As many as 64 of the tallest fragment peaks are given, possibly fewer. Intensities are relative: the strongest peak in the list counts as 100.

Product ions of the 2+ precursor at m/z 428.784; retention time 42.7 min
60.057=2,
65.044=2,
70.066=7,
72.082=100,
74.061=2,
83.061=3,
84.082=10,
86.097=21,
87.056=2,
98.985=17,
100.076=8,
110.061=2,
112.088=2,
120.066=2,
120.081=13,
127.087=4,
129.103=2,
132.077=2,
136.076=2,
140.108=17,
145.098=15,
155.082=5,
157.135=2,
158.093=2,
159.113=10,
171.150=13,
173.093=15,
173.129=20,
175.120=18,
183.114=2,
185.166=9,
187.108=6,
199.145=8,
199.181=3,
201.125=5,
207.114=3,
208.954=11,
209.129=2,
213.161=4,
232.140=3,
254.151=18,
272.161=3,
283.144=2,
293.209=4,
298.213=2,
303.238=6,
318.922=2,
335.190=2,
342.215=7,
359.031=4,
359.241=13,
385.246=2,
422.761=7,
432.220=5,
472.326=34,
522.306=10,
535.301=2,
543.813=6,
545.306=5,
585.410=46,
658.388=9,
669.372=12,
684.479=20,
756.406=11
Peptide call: ATVLIK(prop)R
Match confidence: 90%
Alternative assignments: none close
Modified residues: propionylation on K6
Elemental formula: C39H73N11O10
Calculated monoisotopic mass: 855.5542 Da
From protein: UPF0415 protein C7orf25 (C7orf25, Q9BPX7)
Residues: 327-333
Protein's organism: Homo sapiens
Order not shown by the fragments: A1-T2
Labelled peaks:
60.057=2 [unknown],
65.044=2 [unknown],
70.066=7 [unknown],
72.082=100 [V immonium],
74.061=2 [T immonium],
83.061=3 [unknown],
84.082=10 [unknown],
86.097=21 [L/I immonium],
87.056=2 [unknown],
98.985=17 [unknown],
100.076=8 [unknown],
110.061=2 [unknown],
112.088=2 [R-NH3 immonium],
120.066=2 [unknown],
120.081=13 [unknown],
127.087=4 [unknown],
129.103=2 [unknown],
132.077=2 [unknown],
136.076=2 [unknown],
140.108=17 [unknown],
145.098=15 [a2],
155.082=5 [b2-H2O],
157.135=2 [unknown],
158.093=2 [y1-NH3],
159.113=10 [unknown],
171.150=13 [unknown],
173.093=15 [b2],
173.129=20 [internal TV-CO],
175.120=18 [y1],
183.114=2 [internal TV-H2O],
185.166=9 [internal VL-CO],
187.108=6 [unknown],
199.145=8 [unknown],
199.181=3 [unknown],
201.125=5 [internal TV],
207.114=3 [unknown],
208.954=11 [unknown],
209.129=2 [unknown],
213.161=4 [internal VL],
232.140=3 [unknown],
254.151=18 [b3-H2O],
272.161=3 [b3],
283.144=2 [unknown],
293.209=4 [y4²⁺],
298.213=2 [internal IK(prop)],
303.238=6 [unknown],
318.922=2 [unknown],
335.190=2 [unknown],
342.215=7 [y2-NH3],
359.031=4 [unknown],
359.241=13 [y2],
385.246=2 [b4],
422.761=7 [unknown],
432.220=5 [unknown],
472.326=34 [y3],
522.306=10 [unknown],
535.301=2 [unknown],
543.813=6 [unknown],
545.306=5 [unknown],
585.410=46 [y4],
658.388=9 [unknown],
669.372=12 [unknown],
684.479=20 [y5],
756.406=11 [unknown]

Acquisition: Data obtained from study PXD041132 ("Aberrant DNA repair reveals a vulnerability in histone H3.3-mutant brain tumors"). Sampled organism(s): Homo sapiens. Sample details: strain: U2OS; material: cells (histone gel bands from total extract). The proteins were cleaved with trypsin. Mass spectrometer: Q Exactive HF. Fragmentation method: HCD.